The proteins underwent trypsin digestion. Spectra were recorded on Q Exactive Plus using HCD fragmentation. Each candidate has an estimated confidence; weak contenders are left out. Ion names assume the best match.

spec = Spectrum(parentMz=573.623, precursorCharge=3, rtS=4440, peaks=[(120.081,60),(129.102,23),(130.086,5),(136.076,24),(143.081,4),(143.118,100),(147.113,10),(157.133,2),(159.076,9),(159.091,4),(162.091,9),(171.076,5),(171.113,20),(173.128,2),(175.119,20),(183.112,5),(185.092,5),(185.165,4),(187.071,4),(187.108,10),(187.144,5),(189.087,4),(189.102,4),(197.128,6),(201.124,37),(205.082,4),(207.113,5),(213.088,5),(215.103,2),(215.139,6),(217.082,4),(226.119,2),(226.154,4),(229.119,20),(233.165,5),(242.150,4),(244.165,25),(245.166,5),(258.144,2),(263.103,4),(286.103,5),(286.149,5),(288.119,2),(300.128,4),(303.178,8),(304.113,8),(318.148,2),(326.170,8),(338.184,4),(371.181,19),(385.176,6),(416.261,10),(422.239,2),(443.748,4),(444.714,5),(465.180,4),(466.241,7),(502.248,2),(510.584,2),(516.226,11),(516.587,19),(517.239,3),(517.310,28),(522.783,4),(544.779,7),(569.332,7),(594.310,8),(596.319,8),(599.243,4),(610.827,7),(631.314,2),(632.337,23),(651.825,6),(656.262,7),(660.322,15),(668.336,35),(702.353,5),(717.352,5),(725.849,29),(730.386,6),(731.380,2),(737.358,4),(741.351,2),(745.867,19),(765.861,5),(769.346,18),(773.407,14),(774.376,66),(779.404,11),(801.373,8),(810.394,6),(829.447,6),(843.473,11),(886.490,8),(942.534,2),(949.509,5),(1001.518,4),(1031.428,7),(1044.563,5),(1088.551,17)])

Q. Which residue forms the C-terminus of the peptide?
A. R, arginine.

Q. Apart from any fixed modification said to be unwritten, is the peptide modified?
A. Yes, it is modified: carbamidomethylation on H11.

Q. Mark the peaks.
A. 136.076 is imm Y | 175.119 is y(1)+ | 201.124 is a(2)+ | 229.119 is b(2)+ | 286.103 is STD-H2O internal | 304.113 is STD internal | 338.184 is y(2)+ | 443.748 is y(6)++ | 466.241 is y(3)+ | 544.779 is y(8)++ | 594.310 is y(9)++ | 651.825 is y(10)++ | 660.322 is y(4)+ | 702.353 is y(11)++ | 737.358 is y(12)-NH3++ | 745.867 is y(12)++ | 773.407 is y(5)+ | 810.394 is y(13)++ | 886.490 is y(6)+ | 1001.518 is y(7)+ | 1088.551 is y(8)+

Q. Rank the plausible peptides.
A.
* VESTDVSDLLH(+57.02)QYR (90%)